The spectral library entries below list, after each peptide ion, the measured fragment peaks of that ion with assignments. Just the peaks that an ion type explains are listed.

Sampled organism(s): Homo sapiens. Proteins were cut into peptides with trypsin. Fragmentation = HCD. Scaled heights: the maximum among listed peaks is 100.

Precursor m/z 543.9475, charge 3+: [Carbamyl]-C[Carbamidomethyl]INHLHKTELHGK
mass_to_charge:129.102, i:90, label:y1-18
mass_to_charge:130.086, i:15, label:y1-17
mass_to_charge:133.043, i:90, label:imm C(cam)
mass_to_charge:147.113, i:18, label:y1
mass_to_charge:176.049, i:67, label:a1
mass_to_charge:186.124, i:19, label:y2-18
mass_to_charge:195.088, i:15, label:int HG
mass_to_charge:204.044, i:100, label:b1
mass_to_charge:204.134, i:76, label:y2
mass_to_charge:223.155, i:19, label:int HL-28
mass_to_charge:251.150, i:45, label:int HL
mass_to_charge:252.109, i:33, label:int NH
mass_to_charge:266.161, i:29, label:int HK
mass_to_charge:323.183, i:14, label:y3-18
mass_to_charge:341.193, i:61, label:y3
mass_to_charge:365.193, i:65, label:int INH
mass_to_charge:406.734, i:15, label:y7^2
mass_to_charge:454.277, i:30, label:y4
mass_to_charge:465.224, i:10, label:b7-17^2
mass_to_charge:475.263, i:25, label:y8^2
mass_to_charge:481.239, i:17, label:int TELH
mass_to_charge:538.268, i:18, label:parent-17^3
mass_to_charge:551.202, i:23, label:b4-17
mass_to_charge:568.229, i:14, label:b4
mass_to_charge:583.321, i:21, label:y5
mass_to_charge:600.335, i:27, label:y10^2
mass_to_charge:648.845, i:20, label:y11-17^2
mass_to_charge:657.356, i:37, label:y11^2
mass_to_charge:664.289, i:18, label:b5-17
mass_to_charge:666.357, i:18, label:y6-18
mass_to_charge:684.367, i:71, label:y6
mass_to_charge:713.897, i:21, label:y12^2
mass_to_charge:812.462, i:39, label:y7
mass_to_charge:949.520, i:49, label:y8
mass_to_charge:1062.604, i:24, label:y9
ID confidence: near certain, 99%

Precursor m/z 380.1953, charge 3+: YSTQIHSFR
mass_to_charge:110.072, i:11, label:imm H
mass_to_charge:136.076, i:100, label:imm Y
mass_to_charge:161.093, i:4, label:int ST-28
mass_to_charge:171.078, i:5, label:int ST-18
mass_to_charge:175.119, i:5, label:y1
mass_to_charge:189.089, i:4, label:int ST
mass_to_charge:212.105, i:2, label:int TQ-18
mass_to_charge:223.109, i:5, label:a2
mass_to_charge:225.098, i:3, label:int HS
mass_to_charge:230.115, i:14, label:int TQ
mass_to_charge:273.644, i:6, label:y4^2
mass_to_charge:322.188, i:4, label:y2
mass_to_charge:385.209, i:9, label:y6-18^2
mass_to_charge:385.703, i:12, label:y6-17^2
mass_to_charge:409.222, i:30, label:y3
mass_to_charge:444.742, i:4, label:y7^2
mass_to_charge:445.240, i:4, label:y7^2 13C
mass_to_charge:488.254, i:5, label:y8^2
mass_to_charge:529.258, i:4, label:y4-17
mass_to_charge:546.281, i:50, label:y4
mass_to_charge:659.363, i:33, label:y5
mass_to_charge:787.420, i:6, label:y6
ID confidence: near certain, 99%

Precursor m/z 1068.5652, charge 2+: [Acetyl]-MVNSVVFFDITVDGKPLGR
mass_to_charge:175.120, i:9, label:y1
mass_to_charge:214.119, i:15, label:int VN
mass_to_charge:232.140, i:10, label:y2
mass_to_charge:273.128, i:19, label:b2
mass_to_charge:387.170, i:40, label:b3
mass_to_charge:442.279, i:66, label:y4
mass_to_charge:456.193, i:89, label:b4-18
mass_to_charge:474.203, i:55, label:b4
mass_to_charge:555.260, i:100, label:b5-18
mass_to_charge:573.273, i:57, label:b5
mass_to_charge:627.398, i:66, label:y6
mass_to_charge:672.343, i:66, label:b6
mass_to_charge:742.421, i:36, label:y7
mass_to_charge:841.489, i:21, label:y8
mass_to_charge:942.539, i:44, label:y9
mass_to_charge:1055.627, i:19, label:y10
mass_to_charge:1170.666, i:17, label:y11
mass_to_charge:1317.734, i:39, label:y12
mass_to_charge:1464.783, i:55, label:y13
mass_to_charge:1465.793, i:67, label:y13 13C
mass_to_charge:1563.862, i:63, label:y14
ID confidence: near certain, 99%

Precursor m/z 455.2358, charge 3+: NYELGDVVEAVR
mass_to_charge:136.076, i:5, label:imm Y
mass_to_charge:158.093, i:3, label:y1-17
mass_to_charge:171.113, i:2, label:int LG
mass_to_charge:173.056, i:1, label:int GD
mass_to_charge:175.119, i:18, label:y1
mass_to_charge:201.088, i:2, label:int EA
mass_to_charge:201.124, i:4, label:int VE-28
mass_to_charge:229.119, i:5, label:int VE
mass_to_charge:250.119, i:13, label:a2
mass_to_charge:257.161, i:5, label:y2-17
mass_to_charge:261.087, i:3, label:b2-17
mass_to_charge:274.188, i:7, label:y2
mass_to_charge:278.114, i:18, label:b2
mass_to_charge:282.146, i:3, label:int ELG-18
mass_to_charge:286.140, i:3, label:int LGD
mass_to_charge:287.172, i:6, label:y5^2
mass_to_charge:293.113, i:3, label:int YE
mass_to_charge:300.156, i:2, label:int ELG
mass_to_charge:328.198, i:2, label:y3-17
mass_to_charge:345.225, i:35, label:y3
mass_to_charge:390.129, i:2, label:b3-17
mass_to_charge:407.157, i:20, label:b3
mass_to_charge:415.183, i:6, label:int ELGD
mass_to_charge:474.268, i:100, label:y4
mass_to_charge:503.216, i:1, label:b4-17
mass_to_charge:520.242, i:6, label:b4
mass_to_charge:560.240, i:2, label:b5-17
mass_to_charge:573.337, i:39, label:y5
mass_to_charge:577.258, i:2, label:b5
mass_to_charge:672.408, i:3, label:y6
mass_to_charge:674.279, i:3, label:b6-18
mass_to_charge:675.266, i:4, label:b6-17
mass_to_charge:692.290, i:16, label:b6
mass_to_charge:763.363, i:3, label:a7
mass_to_charge:773.348, i:3, label:b7-18
mass_to_charge:774.336, i:5, label:b7-17
mass_to_charge:787.435, i:1, label:y7
mass_to_charge:791.359, i:6, label:b7
mass_to_charge:844.452, i:4, label:y8
ID confidence: near certain, 99%

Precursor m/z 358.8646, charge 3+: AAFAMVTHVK
mass_to_charge:110.072, i:6, label:imm H
mass_to_charge:115.087, i:34, label:a2
mass_to_charge:120.082, i:100, label:imm F
mass_to_charge:129.103, i:8, label:y1-18
mass_to_charge:130.087, i:5, label:y1-17
mass_to_charge:143.082, i:17, label:b2
mass_to_charge:147.113, i:5, label:y1
mass_to_charge:175.091, i:12, label:int AM-28
mass_to_charge:191.119, i:51, label:int AF-28
mass_to_charge:203.086, i:6, label:int AM
mass_to_charge:209.141, i:3, label:int HV-28
mass_to_charge:219.114, i:29, label:int AF
mass_to_charge:237.136, i:6, label:int HV
mass_to_charge:239.114, i:11, label:int TH
mass_to_charge:246.182, i:5, label:y2
mass_to_charge:290.152, i:7, label:b3
mass_to_charge:292.183, i:2, label:y5^2
mass_to_charge:320.172, i:3, label:int VTH-18
mass_to_charge:338.183, i:17, label:int VTH
mass_to_charge:350.155, i:3, label:int FAM
mass_to_charge:383.242, i:12, label:y3
mass_to_charge:393.221, i:5, label:y7^2
mass_to_charge:437.255, i:7, label:int VTHV
mass_to_charge:466.757, i:3, label:y8^2
mass_to_charge:469.224, i:9, label:int MVTH
mass_to_charge:484.290, i:27, label:y4
mass_to_charge:583.358, i:38, label:y5
mass_to_charge:714.400, i:38, label:y6
mass_to_charge:767.429, i:1, label:y7-18
mass_to_charge:785.436, i:28, label:y7
ID confidence: near certain, 99%